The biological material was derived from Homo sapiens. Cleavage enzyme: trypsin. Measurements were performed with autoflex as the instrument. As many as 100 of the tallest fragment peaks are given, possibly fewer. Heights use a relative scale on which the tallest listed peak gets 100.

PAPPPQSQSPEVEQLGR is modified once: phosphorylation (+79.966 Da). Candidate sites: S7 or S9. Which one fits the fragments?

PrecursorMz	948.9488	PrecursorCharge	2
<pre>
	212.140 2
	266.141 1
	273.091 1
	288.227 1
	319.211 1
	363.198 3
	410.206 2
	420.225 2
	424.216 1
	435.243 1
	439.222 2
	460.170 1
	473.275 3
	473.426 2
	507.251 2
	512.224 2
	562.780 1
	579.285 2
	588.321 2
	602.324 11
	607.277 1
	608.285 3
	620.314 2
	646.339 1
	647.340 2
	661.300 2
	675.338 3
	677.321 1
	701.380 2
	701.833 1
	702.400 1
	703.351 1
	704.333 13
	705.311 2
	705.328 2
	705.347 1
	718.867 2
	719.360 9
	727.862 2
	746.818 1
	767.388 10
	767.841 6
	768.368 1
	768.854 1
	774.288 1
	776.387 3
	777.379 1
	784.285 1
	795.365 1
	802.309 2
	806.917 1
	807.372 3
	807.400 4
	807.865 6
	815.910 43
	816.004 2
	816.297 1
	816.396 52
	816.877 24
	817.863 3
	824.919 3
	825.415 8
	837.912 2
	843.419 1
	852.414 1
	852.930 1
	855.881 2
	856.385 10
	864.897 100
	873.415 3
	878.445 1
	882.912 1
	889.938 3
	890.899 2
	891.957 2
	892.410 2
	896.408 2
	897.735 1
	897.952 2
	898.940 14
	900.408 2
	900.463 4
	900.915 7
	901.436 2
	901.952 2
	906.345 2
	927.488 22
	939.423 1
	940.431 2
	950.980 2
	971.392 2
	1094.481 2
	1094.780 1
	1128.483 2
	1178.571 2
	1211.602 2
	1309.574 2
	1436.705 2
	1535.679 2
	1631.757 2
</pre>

The modified site is S9, giving PAPPPQSQS[Phospho]PEVEQLGR. Modification at S9 explains b7 at 675.338 and y9 at 1094.481; modification at S7 does not.

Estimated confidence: very strong
Assignments: 864.897 -> y15++, 815.910 -> y15-H3PO4++, 927.488 -> y8, 602.324 -> y5, 767.388 -> y14-H3PO4++, 856.385 -> y15-NH3++, 767.841 -> y13++, 807.865 -> y14-NH3++, 675.338 -> b7, 363.198 -> b4, 473.275 -> y4, 807.372 -> y14-H2O++, 420.225 -> internal PPPQ, 1436.705 -> y13-H3PO4, 855.881 -> y15-H2O++, 1631.757 -> y14, 588.321 -> b6, 701.380 -> y6, 718.867 -> y13-H3PO4++, 940.431 -> prec-NH3++, 1309.574 -> y11, 1211.602 -> y11-H3PO4, 1094.481 -> y9, 507.251 -> internal PPPQS, 900.408 -> y16++, 562.780 -> y10-H3PO4++